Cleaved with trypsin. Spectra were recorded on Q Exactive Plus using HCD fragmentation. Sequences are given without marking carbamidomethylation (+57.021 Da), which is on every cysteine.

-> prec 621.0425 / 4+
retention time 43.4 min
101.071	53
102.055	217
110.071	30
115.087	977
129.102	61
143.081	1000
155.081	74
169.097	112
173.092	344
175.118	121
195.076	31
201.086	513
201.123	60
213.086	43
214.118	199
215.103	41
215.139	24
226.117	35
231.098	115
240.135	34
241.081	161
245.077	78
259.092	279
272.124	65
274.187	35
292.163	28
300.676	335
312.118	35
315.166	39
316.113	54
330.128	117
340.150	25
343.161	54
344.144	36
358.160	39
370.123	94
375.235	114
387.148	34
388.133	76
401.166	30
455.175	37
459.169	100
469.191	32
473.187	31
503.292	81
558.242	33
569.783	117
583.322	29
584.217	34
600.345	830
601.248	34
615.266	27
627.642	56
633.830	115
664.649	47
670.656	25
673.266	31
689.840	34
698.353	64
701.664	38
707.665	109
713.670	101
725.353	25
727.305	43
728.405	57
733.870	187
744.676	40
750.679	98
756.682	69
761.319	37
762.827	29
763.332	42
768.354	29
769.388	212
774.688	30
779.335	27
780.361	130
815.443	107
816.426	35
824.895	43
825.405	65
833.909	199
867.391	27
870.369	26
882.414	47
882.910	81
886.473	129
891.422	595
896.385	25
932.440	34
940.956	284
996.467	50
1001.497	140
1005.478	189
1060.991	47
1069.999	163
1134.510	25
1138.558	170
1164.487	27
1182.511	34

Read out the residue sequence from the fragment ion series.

Precursor record: m/z 621.0425 | charge 4+ | neutral mass 2480.141 Da.

y series, C-terminal end first, starting from the mass of water plus a proton (19.018):
y1 175.118: +156.100 = R
y2 274.187: +99.069 = V
y3 375.235: +101.048 = T
y4 503.292: +128.057 = Q
y5 600.345: +97.053 = P
y6 728.405: +128.060 = Q
y7 815.443: +87.038 = S
y8 886.473: +71.030 = A
y9 1001.497: +115.024 = D
y10 1138.558: +137.061 = H
Step from the final y ion to the whole peptide (MH+): 1342.59 = an unassigned stretch

Beginning at a proton (1.007), read the b ions from the N-terminus:
b2 143.081: +142.074 = perhaps A + A
b3 214.118: +71.037 = A
b4 343.161: +129.043 = E
b6 601.248: +258.087 = perhaps E + E

b 601.248 plus y 1138.558 differs from the neutral mass plus two protons by 742.35 = an unassigned stretch

These singly charged ions give only part of the sequence: [gap 142.074]AE[gap 258.087][gap 742.35]HDASQPQTVR.

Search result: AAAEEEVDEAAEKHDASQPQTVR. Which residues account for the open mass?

142.074 = AA (calculated 142.074)
258.087 = EE (calculated 258.085)
742.35 = VDEAAEK (calculated 742.350)
Peptide mass: 2480.142 Da (calculated).

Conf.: high
Ion assignments:
101.071	immonium Q
102.055	immonium E
110.071	immonium H
115.087	a2
143.081	b2
173.092	int. AE-CO
175.118	y1
201.086	int. AE
201.123	int. TV
214.118	b3
215.103	int. VD
226.117	int. QP
231.098	int. EE-CO
241.081	int. EE-H2O
245.077	int. DE
259.092	int. EE
272.124	int. AAE
274.187	y2
292.163	y5-NH3^2
300.676	y5^2
312.118	int. AEE-H2O
315.166	a4
316.113	int. DEA
330.128	int. AEE
340.150	int. EEV-H2O
343.161	b4
344.144	int. EVD
358.160	int. EEV
370.123	int. EEE-H2O
375.235	y3
387.148	int. DEAA
388.133	int. EEE
401.166	int. AAEE
459.169	int. AEEE
473.187	int. EEVD
503.292	y4
569.783	y10^2
583.322	y5-NH3
600.345	y5
601.248	b6
627.642	y17^3
633.830	y11^2
670.656	y18^3
689.840	y12-NH3^2
698.353	y12^2
713.670	y19^3
725.353	y13-NH3^2
728.405	y6
733.870	y13^2
756.682	y20^3
769.388	y14^2
780.361	y21^3
815.443	y7
833.909	y15^2
882.414	y16-H2O^2
882.910	y16-NH3^2
886.473	y8
891.422	y16^2
932.440	y17-NH3^2
940.956	y17^2
996.467	y18-H2O^2
1001.497	y9
1005.478	y18^2
1060.991	y19-H2O^2
1069.999	y19^2
1134.510	y20^2
1138.558	y10